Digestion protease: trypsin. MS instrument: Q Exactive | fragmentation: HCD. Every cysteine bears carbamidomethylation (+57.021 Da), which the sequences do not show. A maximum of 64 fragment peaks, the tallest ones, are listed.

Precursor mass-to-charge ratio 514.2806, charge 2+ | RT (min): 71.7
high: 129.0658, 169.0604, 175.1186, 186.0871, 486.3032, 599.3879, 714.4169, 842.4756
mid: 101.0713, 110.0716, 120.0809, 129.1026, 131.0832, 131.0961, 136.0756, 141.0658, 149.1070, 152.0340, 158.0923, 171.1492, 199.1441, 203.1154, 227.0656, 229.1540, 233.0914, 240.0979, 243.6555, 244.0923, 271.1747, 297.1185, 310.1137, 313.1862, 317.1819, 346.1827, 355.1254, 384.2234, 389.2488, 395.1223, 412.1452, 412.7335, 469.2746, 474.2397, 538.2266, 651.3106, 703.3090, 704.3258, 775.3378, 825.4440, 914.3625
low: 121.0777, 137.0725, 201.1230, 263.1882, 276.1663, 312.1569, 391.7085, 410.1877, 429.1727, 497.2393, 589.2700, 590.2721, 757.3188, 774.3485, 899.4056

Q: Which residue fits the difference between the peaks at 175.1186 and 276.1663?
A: A gap of 101.0477 fits threonine (T), residue mass 101.0477.

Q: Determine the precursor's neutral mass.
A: Using (m/z − 1.00728) × 2, the mass is 1026.547 Da.

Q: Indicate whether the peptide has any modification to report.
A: No modifications to list.

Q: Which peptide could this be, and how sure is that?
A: GQQDIPLTR 0.99

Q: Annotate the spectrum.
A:
175.1186	y(1)+
276.1663	y(2)+
389.2488	y(3)+
486.3032	y(4)+
243.6555	y(4)++
599.3879	y(5)+
714.4169	y(6)+
842.4756	y(7)+
186.0871	b(2)+
429.1727	b(4)+
469.2746	y(4)-NH3+
825.4440	y(7)-NH3+
412.7335	y(7)-H2O++
169.0604	b(2)-NH3+
297.1185	b(3)-NH3+
412.1452	b(4)-NH3+
158.0923	a(2)+
244.0923	internal QD
101.0713	Imm-Q

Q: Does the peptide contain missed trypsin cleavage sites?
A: It has none.

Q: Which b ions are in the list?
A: b2 and b4.